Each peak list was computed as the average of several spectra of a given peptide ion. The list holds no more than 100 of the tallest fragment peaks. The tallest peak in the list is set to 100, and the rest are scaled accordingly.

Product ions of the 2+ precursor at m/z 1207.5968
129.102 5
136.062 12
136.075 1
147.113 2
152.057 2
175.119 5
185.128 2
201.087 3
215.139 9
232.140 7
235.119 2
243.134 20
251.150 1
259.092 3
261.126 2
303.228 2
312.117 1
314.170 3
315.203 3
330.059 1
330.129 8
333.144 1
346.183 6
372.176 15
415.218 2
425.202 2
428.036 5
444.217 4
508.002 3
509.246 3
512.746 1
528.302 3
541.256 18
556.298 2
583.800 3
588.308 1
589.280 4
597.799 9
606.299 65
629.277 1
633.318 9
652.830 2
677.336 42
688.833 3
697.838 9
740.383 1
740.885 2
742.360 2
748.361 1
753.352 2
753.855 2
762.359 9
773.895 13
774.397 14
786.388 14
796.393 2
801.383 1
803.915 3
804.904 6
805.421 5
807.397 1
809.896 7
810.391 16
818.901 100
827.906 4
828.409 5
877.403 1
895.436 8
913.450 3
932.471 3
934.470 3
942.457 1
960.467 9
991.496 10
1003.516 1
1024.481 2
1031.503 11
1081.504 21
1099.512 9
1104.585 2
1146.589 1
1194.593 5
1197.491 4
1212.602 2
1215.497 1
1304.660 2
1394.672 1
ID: Y(ph)NQLIRIEEALGEKAPYNGR
Confidence: probable
Also possible: n/a
Modifications: phosphorylation on Y1
Monoisotopic mass: 2413.1791 Da
Backbone bonds with an ion: 13 of 19
Order not fixed by the main ion series: Y1-R6, I7-E8
Explained peaks:
m/z 136.075: imm Y
m/z 175.119: y1
m/z 232.140: y2
m/z 312.117: internal EEA-H2O
m/z 314.170: internal EAL
m/z 330.129: internal EEA
m/z 346.183: y3
m/z 372.176: internal IEE
m/z 509.246: y4
m/z 588.308: y11²⁺
m/z 606.299: y5
m/z 652.830: y12²⁺
m/z 677.336: y6
m/z 773.895: y14²⁺
m/z 774.397: y14²⁺ 13C
m/z 805.421: y7
m/z 934.470: y8
m/z 991.496: y9
m/z 1104.585: y10
m/z 1304.660: y12

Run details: Sample organism: Escherichia coli. Fragmentation method: HCD.